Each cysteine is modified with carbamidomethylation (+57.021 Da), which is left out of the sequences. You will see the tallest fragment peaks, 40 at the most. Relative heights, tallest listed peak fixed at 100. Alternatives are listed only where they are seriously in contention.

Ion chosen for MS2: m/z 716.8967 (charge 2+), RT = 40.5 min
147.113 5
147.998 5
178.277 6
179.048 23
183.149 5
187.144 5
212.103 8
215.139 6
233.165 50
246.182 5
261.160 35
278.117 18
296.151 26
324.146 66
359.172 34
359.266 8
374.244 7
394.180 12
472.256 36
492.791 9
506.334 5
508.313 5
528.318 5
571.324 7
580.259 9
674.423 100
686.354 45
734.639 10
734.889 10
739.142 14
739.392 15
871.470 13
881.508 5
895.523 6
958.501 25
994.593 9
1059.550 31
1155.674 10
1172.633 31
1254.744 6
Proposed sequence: FILTSGKPPTIVC
Confidence: 0.99
Formula: C66H109N15O18S; Monoisotopic mass: 1431.7796 Da; Mass error: -0.5 ppm; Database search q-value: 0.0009; Precursor neutral mass: 1431.779 Da; Termini: one end was not made by the enzyme
Labelled peaks: y1 179.05, y2 278.12, y6 686.35, y8 871.47, y9 958.50, y10 1059.55, y11 1172.63, b2 261.16, b3 374.24, b11 1155.67, b12 1254.74, a2 233.17, internal-LT-CO 187.14, internal-LT 215.14, internal-PPTIV 508.31

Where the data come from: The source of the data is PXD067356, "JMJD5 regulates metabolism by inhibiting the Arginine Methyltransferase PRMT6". The study's record names Homo sapiens and Mus musculus. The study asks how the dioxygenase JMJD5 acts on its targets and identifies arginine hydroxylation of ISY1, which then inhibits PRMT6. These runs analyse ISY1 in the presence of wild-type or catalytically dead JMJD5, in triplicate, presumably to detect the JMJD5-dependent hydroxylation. Sample conditions: genotype: JMJD5 catalytically dead mutant. The enzyme used for digestion was trypsin. The peptide ions were fragmented by HCD; the mass spectrometer was Orbitrap Fusion Lumos.